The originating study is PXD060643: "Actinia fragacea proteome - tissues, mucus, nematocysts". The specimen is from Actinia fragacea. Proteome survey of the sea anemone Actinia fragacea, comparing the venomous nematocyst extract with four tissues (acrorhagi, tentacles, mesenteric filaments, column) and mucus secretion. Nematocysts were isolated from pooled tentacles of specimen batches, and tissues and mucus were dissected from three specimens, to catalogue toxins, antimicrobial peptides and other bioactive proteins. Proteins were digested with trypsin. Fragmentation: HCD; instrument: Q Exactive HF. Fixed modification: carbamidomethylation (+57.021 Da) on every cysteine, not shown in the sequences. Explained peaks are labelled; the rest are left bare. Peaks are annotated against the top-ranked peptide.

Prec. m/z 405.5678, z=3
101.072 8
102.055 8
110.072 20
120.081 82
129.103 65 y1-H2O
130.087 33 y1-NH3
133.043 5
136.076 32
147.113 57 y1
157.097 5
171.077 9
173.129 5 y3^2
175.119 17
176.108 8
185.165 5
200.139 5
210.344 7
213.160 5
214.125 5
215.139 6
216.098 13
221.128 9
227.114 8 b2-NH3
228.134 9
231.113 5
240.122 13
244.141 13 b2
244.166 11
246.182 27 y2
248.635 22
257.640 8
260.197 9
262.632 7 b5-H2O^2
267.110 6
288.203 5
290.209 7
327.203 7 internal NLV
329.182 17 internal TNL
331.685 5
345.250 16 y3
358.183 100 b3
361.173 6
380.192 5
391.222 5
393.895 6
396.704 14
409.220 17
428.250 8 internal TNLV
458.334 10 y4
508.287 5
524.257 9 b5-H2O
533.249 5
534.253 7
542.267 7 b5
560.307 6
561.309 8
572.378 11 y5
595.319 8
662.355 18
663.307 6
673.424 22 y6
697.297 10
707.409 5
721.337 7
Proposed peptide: SRNPSTNLVVK, 0.99
Monoisotopic mass: 1213.6779 Da; Precursor mass error: +3.0 ppm; Share of listed intensity explained: 46%